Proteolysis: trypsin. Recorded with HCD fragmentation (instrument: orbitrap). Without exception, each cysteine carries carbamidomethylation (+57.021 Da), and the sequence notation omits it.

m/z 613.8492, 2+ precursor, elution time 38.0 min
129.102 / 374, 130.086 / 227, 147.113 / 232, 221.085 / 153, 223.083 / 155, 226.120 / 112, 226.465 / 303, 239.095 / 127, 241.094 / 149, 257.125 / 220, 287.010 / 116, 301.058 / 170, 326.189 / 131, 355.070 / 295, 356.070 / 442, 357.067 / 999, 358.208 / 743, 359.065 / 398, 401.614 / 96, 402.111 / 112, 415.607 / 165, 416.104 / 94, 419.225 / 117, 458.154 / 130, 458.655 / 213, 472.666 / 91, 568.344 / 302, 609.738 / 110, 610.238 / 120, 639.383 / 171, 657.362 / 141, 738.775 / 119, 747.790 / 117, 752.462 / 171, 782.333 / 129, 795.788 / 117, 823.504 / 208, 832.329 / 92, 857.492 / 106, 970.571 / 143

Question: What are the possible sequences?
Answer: AGQFALAPIPGGK
ID confidence: 0.99

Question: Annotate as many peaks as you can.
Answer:
129.102: y1-H2O
130.086: y1-NH3
147.113: y1
257.125: b3
358.208: y4
568.344: y6
639.383: y7
752.462: y8
823.504: y9
970.571: y10

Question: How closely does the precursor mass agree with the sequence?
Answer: Computed m/z 613.8482, giving +1.6 ppm error.

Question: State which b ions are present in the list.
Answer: b3.

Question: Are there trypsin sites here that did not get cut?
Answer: The peptide contains none.